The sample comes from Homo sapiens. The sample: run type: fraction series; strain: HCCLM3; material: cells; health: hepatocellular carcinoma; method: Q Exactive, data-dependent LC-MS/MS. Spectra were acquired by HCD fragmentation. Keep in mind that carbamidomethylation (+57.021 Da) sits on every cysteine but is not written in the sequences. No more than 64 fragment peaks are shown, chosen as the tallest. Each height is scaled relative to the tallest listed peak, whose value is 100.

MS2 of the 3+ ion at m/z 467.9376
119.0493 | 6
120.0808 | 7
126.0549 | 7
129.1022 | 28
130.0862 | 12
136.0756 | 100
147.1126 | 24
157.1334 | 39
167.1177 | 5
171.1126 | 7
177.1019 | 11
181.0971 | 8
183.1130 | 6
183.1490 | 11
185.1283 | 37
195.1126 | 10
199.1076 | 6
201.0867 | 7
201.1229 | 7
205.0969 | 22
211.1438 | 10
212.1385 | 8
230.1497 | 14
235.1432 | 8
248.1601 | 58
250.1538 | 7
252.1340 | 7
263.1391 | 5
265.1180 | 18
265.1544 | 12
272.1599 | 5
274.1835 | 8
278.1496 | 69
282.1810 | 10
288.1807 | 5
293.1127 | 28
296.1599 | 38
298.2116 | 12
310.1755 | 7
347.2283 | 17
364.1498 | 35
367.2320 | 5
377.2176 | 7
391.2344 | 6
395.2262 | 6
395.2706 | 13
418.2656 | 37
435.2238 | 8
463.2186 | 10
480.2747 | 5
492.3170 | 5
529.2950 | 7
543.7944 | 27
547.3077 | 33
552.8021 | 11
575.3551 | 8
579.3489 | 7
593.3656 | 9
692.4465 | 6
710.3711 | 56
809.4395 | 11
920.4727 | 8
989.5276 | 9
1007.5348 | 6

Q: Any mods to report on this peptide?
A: No reportable modification.

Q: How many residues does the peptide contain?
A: 13 residues.

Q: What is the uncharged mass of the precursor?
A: It is 1400.791 Da, since (m/z − 1.00728) × 3 gives that value.

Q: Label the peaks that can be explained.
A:
147.1126	y1 +K
248.1601	y2 +T
347.2283	y3 +V
418.2656	y4 +A
547.3077	y5 +E
710.3711	y6 +Y
809.4395	y7 +V
1007.5348	y9 +PT
552.8021	y10^2 +P
185.1283	b2 +LA
298.2116	b3 +L
492.3170	b5 +PP
593.3656	b6 +T
129.1022	y1-H2O
130.0862	y1-NH3
230.1497	y2-H2O
201.1229	y4-NH3^2
529.2950	y5-H2O
265.1544	y5-H2O^2
989.5276	y9-H2O
543.7944	y10-H2O^2
167.1177	b2-H2O
575.3551	b6-H2O
157.1334	a2
171.1126	int AV
181.0971	int PT-H2O
183.1490	int LP-CO
195.1126	int PP
199.1076	int PT
201.0867	int EA
211.1438	int LP
235.1432	int VY-CO
263.1391	int VY
265.1180	int YE-CO
272.1599	int AVT
278.1496	int PPT-H2O
282.1810	int ALP
293.1127	int YE
296.1599	int PPT
364.1498	int YEA
395.2262	int PPTV
463.2186	int VYEA
136.0756	imm. Y

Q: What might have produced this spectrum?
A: LALPPTVYEAVTK
Probability correct: 99%

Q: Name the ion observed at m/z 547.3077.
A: The ion observed at m/z 547.3077 is y5. It represents the last 5 residues (EAVTK), charge 1+.